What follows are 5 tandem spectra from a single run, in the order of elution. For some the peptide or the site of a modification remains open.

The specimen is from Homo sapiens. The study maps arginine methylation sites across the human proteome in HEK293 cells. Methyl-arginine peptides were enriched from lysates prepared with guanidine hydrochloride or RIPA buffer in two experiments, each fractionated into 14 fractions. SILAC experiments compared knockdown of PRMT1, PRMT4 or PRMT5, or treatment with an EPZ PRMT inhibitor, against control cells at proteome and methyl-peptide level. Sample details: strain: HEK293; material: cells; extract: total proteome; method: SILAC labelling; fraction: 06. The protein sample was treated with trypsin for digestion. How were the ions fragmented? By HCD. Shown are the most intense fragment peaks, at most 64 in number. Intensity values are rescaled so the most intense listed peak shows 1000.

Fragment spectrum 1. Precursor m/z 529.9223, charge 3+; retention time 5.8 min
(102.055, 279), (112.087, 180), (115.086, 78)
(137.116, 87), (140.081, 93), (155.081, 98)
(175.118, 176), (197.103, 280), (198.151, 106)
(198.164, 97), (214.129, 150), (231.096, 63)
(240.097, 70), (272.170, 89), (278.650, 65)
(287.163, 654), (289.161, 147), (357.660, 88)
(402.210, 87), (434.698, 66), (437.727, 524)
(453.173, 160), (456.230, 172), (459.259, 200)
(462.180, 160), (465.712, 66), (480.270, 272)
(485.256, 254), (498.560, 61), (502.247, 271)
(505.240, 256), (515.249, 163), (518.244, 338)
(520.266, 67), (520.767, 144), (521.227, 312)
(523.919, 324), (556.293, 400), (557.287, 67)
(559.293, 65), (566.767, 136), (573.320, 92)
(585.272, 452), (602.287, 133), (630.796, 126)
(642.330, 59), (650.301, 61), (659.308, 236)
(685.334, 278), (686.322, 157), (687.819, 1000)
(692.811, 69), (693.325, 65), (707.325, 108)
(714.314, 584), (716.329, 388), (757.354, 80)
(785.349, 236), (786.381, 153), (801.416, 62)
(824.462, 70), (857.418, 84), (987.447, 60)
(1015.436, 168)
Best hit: GRGGGAEEATEAGRGGR (99%)
Modifications: none | Molecular formula: C60H102N26O25 | Taxon: Homo sapiens | Order not fixed by the main ion series: G1-R2, T10-E11, A12-R14
Fragment assignments: 175.118: y1, 289.161: y3, 573.320: y6, 287.163: y6^2, 402.210: y8^2, 437.727: y9^2, 502.247: y10^2, 566.767: y11^2, 602.287: y12^2, 630.796: y13^2, 659.308: y14^2, 687.819: y15^2, 214.129: b2, 456.230: b6, 585.272: b7, 714.314: b8, 357.660: b8^2, 785.349: b9, 1015.436: b11, 650.301: b14^2, 707.325: b16^2, 485.256: y5-NH3, 556.293: y6-NH3, 278.650: y6-NH3^2, 685.334: y7-NH3, 786.381: y8-NH3, 857.418: y9-NH3, 757.354: y16-NH3^2, 197.103: b2-NH3, 434.698: b10-H2O^2, 686.322: a8, 987.447: a11, 523.919: p-H2O^3, 231.096: internal TE, 102.055: immonium E, 112.087: immonium R-NH3

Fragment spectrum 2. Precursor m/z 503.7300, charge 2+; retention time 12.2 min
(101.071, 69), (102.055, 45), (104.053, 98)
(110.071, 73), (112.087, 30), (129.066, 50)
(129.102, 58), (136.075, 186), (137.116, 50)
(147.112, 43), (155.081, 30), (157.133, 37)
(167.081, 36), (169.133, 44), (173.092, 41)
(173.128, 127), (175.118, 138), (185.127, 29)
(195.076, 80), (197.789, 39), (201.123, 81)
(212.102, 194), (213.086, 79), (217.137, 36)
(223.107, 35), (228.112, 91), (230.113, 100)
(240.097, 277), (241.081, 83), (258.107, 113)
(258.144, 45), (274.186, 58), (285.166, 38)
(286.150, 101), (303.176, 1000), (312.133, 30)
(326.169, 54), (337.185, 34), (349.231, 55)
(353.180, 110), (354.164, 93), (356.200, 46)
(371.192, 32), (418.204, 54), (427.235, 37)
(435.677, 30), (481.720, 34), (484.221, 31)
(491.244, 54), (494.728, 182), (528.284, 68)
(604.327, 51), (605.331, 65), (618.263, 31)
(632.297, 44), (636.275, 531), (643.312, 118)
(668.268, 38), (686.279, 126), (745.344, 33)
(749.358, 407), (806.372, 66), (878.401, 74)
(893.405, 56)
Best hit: QEIMSDQR (90%)
Modifications: none | Molecular formula: C39H67N13O16S | Taxon: Homo sapiens | Order not fixed by the main ion series: M4-S5
Fragment assignments: 175.118: y1, 303.176: y2, 418.204: y3, 636.275: y5, 749.358: y6, 878.401: y7, 258.107: b2, 371.192: b3, 285.166: y2-H2O, 286.150: y2-NH3, 618.263: y5-H2O, 240.097: b2-H2O, 241.081: b2-NH3, 353.180: b3-H2O, 354.164: b3-NH3, 484.221: b4-H2O, 686.279: b6-H2O, 101.071: a1, 230.113: a2, 494.728: p-H2O^2, 102.055: immonium E, 104.053: immonium M, 112.087: immonium R-NH3

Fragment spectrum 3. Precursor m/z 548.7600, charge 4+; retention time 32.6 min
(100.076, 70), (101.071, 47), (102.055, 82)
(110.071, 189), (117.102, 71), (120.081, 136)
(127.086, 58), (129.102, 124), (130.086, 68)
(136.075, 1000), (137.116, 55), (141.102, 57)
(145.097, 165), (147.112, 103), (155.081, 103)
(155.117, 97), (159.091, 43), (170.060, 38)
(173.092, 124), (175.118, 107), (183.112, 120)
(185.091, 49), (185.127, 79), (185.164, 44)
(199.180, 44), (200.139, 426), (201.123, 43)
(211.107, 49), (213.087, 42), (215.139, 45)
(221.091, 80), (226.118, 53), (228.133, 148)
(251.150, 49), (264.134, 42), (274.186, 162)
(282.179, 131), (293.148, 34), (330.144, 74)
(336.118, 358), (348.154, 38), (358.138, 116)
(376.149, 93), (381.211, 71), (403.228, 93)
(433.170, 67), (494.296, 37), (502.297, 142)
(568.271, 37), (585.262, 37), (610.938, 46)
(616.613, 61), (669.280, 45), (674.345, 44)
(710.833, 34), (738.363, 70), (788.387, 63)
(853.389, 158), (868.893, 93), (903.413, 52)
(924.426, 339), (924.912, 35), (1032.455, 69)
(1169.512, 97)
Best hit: NIVQ(deam)STEHLHEDNGDVEVR (80%); NIVQSTEHLHEDNGDVEVR picked at isotope +1 (20%)
The 1 Da shift has two readings: isotope or deamidation.
Taxon: Homo sapiens
Fragment assignments under the best match: 175.118: y1, 274.186: y2, 403.228: y3, 502.297: y4, 674.345: y6, 788.387: y7, 903.413: y8, 1032.455: y9, 1169.512: y10, 585.262: y10^2, 868.893: y15^2, 228.133: b2, 211.107: b2-NH3, 200.139: a2, 102.055: immonium E, 110.071: immonium H

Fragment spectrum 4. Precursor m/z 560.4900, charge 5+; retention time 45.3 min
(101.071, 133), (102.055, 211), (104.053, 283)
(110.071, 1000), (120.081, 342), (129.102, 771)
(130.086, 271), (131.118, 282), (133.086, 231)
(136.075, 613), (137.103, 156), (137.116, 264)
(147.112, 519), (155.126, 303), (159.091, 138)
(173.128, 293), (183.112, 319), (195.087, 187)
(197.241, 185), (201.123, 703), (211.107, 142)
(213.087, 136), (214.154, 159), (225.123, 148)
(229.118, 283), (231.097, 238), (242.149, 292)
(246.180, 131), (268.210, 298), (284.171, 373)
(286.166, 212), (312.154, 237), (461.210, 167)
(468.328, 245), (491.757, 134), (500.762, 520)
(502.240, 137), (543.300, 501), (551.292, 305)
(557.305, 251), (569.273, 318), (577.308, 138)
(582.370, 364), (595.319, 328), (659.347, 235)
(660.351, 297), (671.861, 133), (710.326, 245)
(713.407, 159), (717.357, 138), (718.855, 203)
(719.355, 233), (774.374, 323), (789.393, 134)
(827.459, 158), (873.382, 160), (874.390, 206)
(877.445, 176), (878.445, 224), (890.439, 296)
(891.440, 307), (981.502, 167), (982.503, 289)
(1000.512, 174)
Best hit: LRVVNMNQQSDTADLLGGYKPVDHK (90%)
Modifications: none | Molecular formula: C120H196N36O39S | Taxon: Homo sapiens | Order not fixed by the main ion series: L1-V4, Q8-L15, G17-K20, P21-D23
Fragment assignments: 147.112: y1, 284.171: y2, 595.319: y5, 1000.512: y9, 500.762: y9^2, 557.305: y10^2, 468.328: b4, 582.370: b5, 713.407: b6, 827.459: b7, 129.102: y1-H2O, 130.086: y1-NH3, 577.308: y5-H2O, 982.503: y9-H2O, 491.757: y9-H2O^2, 891.440: b16-NH3^2, 312.154: internal PVD, 101.071: immonium Q, 104.053: immonium M, 110.071: immonium H, 136.075: immonium Y

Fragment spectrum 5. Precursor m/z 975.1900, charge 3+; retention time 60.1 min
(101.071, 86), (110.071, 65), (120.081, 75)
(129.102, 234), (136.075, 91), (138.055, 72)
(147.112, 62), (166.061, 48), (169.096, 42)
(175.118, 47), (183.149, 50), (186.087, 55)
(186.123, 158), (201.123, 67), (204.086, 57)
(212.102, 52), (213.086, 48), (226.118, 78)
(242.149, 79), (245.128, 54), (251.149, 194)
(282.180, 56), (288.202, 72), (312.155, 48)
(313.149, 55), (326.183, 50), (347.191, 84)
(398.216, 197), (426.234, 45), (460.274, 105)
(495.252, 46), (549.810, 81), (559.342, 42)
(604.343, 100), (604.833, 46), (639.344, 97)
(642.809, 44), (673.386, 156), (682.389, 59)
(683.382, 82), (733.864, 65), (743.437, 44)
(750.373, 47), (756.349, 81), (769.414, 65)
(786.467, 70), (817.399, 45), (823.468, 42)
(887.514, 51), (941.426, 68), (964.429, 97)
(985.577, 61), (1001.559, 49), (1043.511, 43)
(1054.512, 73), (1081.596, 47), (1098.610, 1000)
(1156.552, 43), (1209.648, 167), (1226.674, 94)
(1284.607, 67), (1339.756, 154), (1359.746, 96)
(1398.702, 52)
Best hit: GTGKPGALSGSADGQLSVLQPNTINVLAEK picked at isotope +1 (90%)
Modifications: none | Molecular formula: C125H212N36O44 | Taxon: Homo sapiens | Order not fixed by the main ion series: G1-L8, G10-G14, L16-V18, A28-E29
Fragment assignments: 147.112: y1, 347.191: y3, 460.274: y4, 559.342: y5, 673.386: y6, 786.467: y7, 887.514: y8, 1001.559: y9, 1098.610: y10, 549.810: y10^2, 1226.674: y11, 1339.756: y12, 682.389: b8, 769.414: b9, 1156.552: b14, 1284.607: b15, 642.809: b15^2, 129.102: y1-H2O, 1209.648: y11-NH3, 604.833: y11-H2O^2, 326.183: b4-H2O, 733.864: b17-H2O^2, 186.087: internal GQ, 186.123: internal GK, 201.123: internal LS, 212.102: internal PN, 226.118: internal QP, 242.149: internal QL, 313.149: internal PNT, 426.234: internal PNTI, 639.344: internal PNTINV, 101.071: immonium Q